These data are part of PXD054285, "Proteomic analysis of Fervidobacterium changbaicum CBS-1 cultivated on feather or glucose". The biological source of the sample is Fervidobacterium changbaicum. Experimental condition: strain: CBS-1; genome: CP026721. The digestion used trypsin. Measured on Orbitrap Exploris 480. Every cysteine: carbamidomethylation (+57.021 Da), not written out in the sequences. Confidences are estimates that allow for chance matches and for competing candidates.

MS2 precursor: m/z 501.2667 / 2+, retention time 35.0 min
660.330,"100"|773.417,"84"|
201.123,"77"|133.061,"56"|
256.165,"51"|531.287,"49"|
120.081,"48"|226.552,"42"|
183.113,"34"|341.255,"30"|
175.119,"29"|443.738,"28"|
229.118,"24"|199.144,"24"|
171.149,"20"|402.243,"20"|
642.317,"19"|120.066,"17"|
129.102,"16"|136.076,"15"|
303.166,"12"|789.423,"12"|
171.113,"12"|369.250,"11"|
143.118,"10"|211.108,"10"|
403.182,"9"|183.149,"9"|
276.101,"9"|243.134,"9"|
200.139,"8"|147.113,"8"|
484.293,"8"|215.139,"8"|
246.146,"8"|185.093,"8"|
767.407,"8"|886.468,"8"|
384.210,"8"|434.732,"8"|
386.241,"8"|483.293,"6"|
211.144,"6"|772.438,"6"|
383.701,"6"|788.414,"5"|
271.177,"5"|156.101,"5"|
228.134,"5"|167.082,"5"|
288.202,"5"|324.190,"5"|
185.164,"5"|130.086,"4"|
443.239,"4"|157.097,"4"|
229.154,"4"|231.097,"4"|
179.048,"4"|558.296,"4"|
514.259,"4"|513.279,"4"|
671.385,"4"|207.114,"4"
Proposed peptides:
* EVIEENLR (high)
Modified residues: none
Formula: C42H72N12O16
Explained intensity: 43%
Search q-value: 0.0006
Neutral mass: 1000.519 Da
What each peak is:
y1: 175.119
int. NL-CO: 200.139
a2: 201.123
b2-H2O: 211.108
int. IE-CO: 215.139
int. NL: 228.134
b2: 229.118
int. IE: 243.134
y2-NH3: 271.177
y2: 288.202
b3-H2O: 324.190
y3: 402.243
y4-H2O: 513.279
y4-NH3: 514.259
y4: 531.287
y5-H2O: 642.317
y5: 660.330
y6: 773.417